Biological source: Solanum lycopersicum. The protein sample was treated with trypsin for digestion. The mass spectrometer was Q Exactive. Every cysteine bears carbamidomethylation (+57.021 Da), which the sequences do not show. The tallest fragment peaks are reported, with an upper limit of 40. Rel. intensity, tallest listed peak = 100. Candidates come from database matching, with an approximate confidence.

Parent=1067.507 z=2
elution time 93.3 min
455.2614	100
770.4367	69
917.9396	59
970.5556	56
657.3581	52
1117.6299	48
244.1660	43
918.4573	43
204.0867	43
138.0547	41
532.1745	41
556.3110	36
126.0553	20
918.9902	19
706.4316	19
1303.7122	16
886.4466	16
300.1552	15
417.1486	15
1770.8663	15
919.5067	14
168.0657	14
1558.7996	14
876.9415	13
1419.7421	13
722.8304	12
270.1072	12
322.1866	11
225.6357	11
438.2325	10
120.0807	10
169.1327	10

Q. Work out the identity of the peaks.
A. 244.1660 (y2 +PK), 455.2614 (y4 +PN), 556.3110 (y5 +T), 657.3581 (y6 +T), 770.4367 (y7 +I), 970.5556 (y9 +SI), 1117.6299 (y10 +F), 1303.7122 (y11 +W), 917.9396 (y16++), 300.1552 (b3 +IAD), 438.2325 (y4-NH3), 1558.7996 (y14-CH4SO), 1770.8663 (y16-CH4SO), 270.1072 (internal-PDG), 532.1745 (internal-PDGM[Oxidation]D), 120.0807 (immonium F)

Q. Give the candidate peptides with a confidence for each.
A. IADPDGM[Oxidation]DWFSIITTPNPK, confident, 99%

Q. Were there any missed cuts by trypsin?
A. The peptide contains none.

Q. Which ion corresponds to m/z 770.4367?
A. At m/z 770.4367: y7, corresponding to the last 7 residues (ITTPNPK), charge 1+.

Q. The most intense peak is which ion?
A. The peak at m/z 455.2614 is assigned to y4, which represents the last 4 residues (PNPK), charge 1+.